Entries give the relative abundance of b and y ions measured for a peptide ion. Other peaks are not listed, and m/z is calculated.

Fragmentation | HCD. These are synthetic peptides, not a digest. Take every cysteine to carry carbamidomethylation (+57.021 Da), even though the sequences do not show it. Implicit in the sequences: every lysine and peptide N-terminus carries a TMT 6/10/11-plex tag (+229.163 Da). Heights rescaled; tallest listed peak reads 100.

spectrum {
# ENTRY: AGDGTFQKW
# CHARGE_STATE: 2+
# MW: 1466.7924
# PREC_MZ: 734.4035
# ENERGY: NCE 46
m/z | int (%) | assignment
----- | ----- | -----
301.207 | 34.0 | b1
358.229 | 18.0 | b2
473.256 | 100.0 | b3
530.277 | 28.0 | b4
562.355 | 23.0 | y2
631.325 | 37.0 | b5
690.414 | 8.0 | y3
778.393 | 15.0 | b6
837.482 | 4.0 | y4
906.452 | 14.0 | b7
995.551 | 4.0 | y6
1167.600 | 1.0 | y8
}

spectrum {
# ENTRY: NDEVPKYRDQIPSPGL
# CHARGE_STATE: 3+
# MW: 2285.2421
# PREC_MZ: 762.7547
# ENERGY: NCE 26
m/z | int (%) | assignment
----- | ----- | -----
286.176 | 100.0 | y3
470.261 | 33.3 | y5
730.917 | 66.7 | b8^2
788.430 | 100.0 | b9^2
909.002 | 66.7 | b11^2
1001.044 | 66.7 | b13^2
}

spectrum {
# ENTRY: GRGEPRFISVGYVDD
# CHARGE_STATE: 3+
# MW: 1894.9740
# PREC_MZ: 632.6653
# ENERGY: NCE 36
m/z | int (%) | assignment
----- | ----- | -----
134.045 | 16.0 | y1
222.150 | 1.0 | b2^2
249.072 | 41.0 | y2
315.182 | 15.0 | b4^2
348.140 | 3.0 | y3
441.759 | 4.0 | b6^2
443.293 | 2.0 | b2
500.314 | 2.0 | b3
515.293 | 2.0 | b7^2
615.351 | 8.0 | b9^2
629.357 | 14.0 | b4
664.885 | 6.0 | b10^2
693.396 | 100.0 | b11^2
774.928 | 87.0 | b12^2
824.462 | 12.0 | b13^2
881.976 | 8.0 | b14^2
1267.632 | 2.0 | y11
}

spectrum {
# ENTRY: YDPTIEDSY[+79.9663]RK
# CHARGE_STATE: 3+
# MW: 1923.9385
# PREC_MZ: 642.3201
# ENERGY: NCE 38
m/z | int (%) | assignment
----- | ----- | -----
376.276 | 24.0 | y1
393.234 | 13.0 | b1
431.723 | 56.0 | y4^2
489.236 | 17.0 | y5^2
508.260 | 100.0 | b2
553.758 | 3.0 | y6^2
605.313 | 3.0 | b3
706.361 | 20.0 | b4
709.350 | 52.0 | y9^2
766.863 | 3.0 | y10^2
819.445 | 7.0 | b5
948.488 | 5.0 | b6
1063.515 | 11.0 | b7
}

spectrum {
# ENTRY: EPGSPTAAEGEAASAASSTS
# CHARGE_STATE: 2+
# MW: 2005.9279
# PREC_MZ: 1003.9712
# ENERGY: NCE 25
m/z | int (%) | assignment
----- | ----- | -----
207.098 | 10.0 | y2
294.130 | 5.0 | y3
359.213 | 100.0 | b1
381.162 | 12.5 | y4
452.199 | 25.0 | y5
513.287 | 5.0 | b3
523.236 | 15.0 | y6
600.319 | 57.5 | b4
610.268 | 30.0 | y7
681.305 | 12.5 | y8
752.342 | 10.0 | y9
798.419 | 20.0 | b6
869.457 | 42.5 | b7
938.406 | 7.5 | y11
940.494 | 55.0 | b8
1067.449 | 5.0 | y12
1069.536 | 57.5 | b9
1126.558 | 10.0 | b10
1138.486 | 2.5 | y13
1255.600 | 32.5 | b11
1326.637 | 27.5 | b12
1397.675 | 37.5 | b13
1407.623 | 5.0 | y16
1484.707 | 10.0 | b14
1555.744 | 15.0 | b15
1626.781 | 7.5 | b16
1648.730 | 5.0 | y19
}

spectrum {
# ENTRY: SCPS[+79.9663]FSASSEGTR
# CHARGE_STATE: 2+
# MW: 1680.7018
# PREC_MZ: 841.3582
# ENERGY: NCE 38
m/z | int (%) | assignment
----- | ----- | -----
175.119 | 46.0 | y1
276.167 | 3.0 | y2
317.202 | 61.0 | b1
333.188 | 69.0 | y3
462.231 | 7.0 | y4
477.233 | 100.0 | b2
549.263 | 10.0 | y5
636.295 | 14.0 | y6
707.332 | 13.0 | y7
794.364 | 21.0 | y8
941.432 | 21.0 | y9
}

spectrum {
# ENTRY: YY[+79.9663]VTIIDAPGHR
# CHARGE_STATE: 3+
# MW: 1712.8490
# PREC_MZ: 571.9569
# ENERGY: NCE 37
m/z | int (%) | assignment
----- | ----- | -----
175.119 | 30.0 | y1
233.630 | 29.0 | y4^2
269.148 | 7.0 | y5^2
312.178 | 5.0 | y2
326.662 | 1.0 | y6^2
369.199 | 16.0 | y3
383.204 | 3.0 | y7^2
393.234 | 19.0 | b1
466.252 | 83.0 | y4
537.289 | 100.0 | y5
636.263 | 48.0 | b2
652.316 | 91.0 | y6
735.332 | 40.0 | b3
765.400 | 41.0 | y7
836.379 | 61.0 | b4
878.484 | 7.0 | y8
949.463 | 16.0 | b5
979.532 | 2.0 | y9
1177.574 | 3.0 | b7
}